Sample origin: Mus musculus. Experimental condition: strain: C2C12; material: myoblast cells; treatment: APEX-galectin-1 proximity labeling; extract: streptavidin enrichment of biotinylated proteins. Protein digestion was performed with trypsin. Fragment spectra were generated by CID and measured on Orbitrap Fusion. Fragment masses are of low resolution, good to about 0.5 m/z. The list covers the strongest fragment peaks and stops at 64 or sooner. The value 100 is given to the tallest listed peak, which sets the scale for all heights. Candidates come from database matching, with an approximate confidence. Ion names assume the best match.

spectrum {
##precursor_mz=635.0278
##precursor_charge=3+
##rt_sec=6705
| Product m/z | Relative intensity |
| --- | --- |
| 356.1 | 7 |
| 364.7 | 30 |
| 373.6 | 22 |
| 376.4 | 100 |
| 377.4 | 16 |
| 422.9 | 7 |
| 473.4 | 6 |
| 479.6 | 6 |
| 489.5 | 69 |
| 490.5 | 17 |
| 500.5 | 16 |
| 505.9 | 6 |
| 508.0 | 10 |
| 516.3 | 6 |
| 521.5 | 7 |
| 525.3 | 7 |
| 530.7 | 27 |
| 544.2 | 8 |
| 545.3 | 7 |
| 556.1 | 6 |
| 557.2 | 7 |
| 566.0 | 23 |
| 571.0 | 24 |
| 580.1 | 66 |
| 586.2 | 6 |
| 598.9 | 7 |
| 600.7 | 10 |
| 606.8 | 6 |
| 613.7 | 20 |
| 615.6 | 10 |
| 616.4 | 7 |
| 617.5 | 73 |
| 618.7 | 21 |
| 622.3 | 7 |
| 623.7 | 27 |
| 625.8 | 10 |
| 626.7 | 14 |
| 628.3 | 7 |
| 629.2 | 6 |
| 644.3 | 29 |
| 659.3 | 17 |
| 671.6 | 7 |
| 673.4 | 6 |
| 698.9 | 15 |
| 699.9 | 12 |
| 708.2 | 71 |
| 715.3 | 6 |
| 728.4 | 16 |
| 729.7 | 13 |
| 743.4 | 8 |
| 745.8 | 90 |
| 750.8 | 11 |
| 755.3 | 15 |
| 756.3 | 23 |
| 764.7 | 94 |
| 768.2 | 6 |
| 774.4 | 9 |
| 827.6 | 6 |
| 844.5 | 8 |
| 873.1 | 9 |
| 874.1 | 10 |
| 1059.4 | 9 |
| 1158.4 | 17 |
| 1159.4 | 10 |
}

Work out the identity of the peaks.
376.4 is y1 | 489.5 is y2 | 617.5 is y3 | 745.8 is y4 | 373.6 is y4²⁺ | 844.5 is y5 | 422.9 is y5²⁺ | 479.6 is y6²⁺ | 544.2 is b2 | 659.3 is b3 | 774.4 is b4 | 1059.4 is b7 | 530.7 is b7²⁺ | 580.1 is b8²⁺ | 644.3 is b9²⁺ | 708.2 is b10²⁺ | 764.7 is b11²⁺ | 827.6 is y5-NH3 | 671.6 is y10-H2O²⁺ | 521.5 is b7-H2O²⁺ | 571.0 is b8-H2O²⁺ | 698.9 is b10-H2O²⁺ | 377.4 is y1 isotope | 490.5 is y2 isotope

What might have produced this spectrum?
WK(tmt)DDGDLVQQLK(tmt)
Chance of being right: 99%

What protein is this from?
Retinoic acid early-inducible protein 1-epsilon (Raet1e, Q9CZQ6), residues 171 to 182.